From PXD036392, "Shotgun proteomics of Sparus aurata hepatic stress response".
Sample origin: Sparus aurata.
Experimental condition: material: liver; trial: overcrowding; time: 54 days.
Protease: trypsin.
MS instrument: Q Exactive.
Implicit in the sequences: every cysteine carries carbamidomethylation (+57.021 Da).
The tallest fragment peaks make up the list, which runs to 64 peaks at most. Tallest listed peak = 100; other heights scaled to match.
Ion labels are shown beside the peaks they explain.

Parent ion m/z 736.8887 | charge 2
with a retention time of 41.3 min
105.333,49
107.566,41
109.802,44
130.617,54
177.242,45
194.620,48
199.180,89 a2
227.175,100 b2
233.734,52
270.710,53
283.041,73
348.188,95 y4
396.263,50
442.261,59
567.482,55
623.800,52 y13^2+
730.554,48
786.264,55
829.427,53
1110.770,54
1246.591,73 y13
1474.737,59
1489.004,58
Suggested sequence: LLAGLEADRADGSGK
Match probability: 60%